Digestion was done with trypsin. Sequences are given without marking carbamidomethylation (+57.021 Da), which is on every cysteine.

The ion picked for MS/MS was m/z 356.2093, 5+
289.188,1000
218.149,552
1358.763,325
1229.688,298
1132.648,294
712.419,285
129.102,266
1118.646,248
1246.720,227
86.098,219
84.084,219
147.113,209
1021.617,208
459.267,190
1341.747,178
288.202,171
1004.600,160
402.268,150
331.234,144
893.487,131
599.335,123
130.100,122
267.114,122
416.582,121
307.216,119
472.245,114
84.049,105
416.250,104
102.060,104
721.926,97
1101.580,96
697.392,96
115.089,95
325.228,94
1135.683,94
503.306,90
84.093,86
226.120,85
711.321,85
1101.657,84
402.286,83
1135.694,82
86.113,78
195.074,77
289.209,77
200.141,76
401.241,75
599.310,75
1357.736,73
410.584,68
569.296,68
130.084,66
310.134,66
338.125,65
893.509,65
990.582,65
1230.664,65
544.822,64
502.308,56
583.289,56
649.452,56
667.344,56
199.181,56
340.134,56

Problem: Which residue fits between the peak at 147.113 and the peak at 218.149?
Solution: They sit 71.036 apart, and that matches alanine (A) (residue mass 71.037).

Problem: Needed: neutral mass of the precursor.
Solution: Neutral mass = 5 × (m/z − 1.00728) = 1776.010 Da.

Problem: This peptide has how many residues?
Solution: Residues: 16.

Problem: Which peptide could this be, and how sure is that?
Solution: KPVKPVKEDPQELAAK
Posterior probability: 0.99

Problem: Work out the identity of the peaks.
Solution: {"y1": 147.11, "y2": 218.15, "y3": 289.19, "y4": 402.27, "b3": 325.23, "b6": 649.45, "b9": 1021.62, "b10": 1118.65, "b11": 1246.72, "b11^3": 416.25, "y1-H2O": 129.10, "y1-NH3": 130.08, "y2-H2O": 200.14, "b3-H2O": 307.22, "b9-H2O^2": 502.31, "b11-NH3": 1229.69, "b12-H2O": 1357.74, "internal PQ": 226.12, "internal VKED": 472.25, "internal PVKED": 569.30, "imm L/I": 86.10, "b11^3 M+1": 416.58}

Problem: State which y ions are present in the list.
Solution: y1, y2, y3 and y4.

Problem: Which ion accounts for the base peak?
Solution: The ion y3 gives the peak at m/z 289.188; it corresponds to the last 3 residues (AAK), charge 1+.

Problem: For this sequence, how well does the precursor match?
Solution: Compared with the calculated m/z (356.2102), the error amounts to -2.5 ppm.

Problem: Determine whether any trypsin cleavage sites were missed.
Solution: 1; cleavage was missed after K7.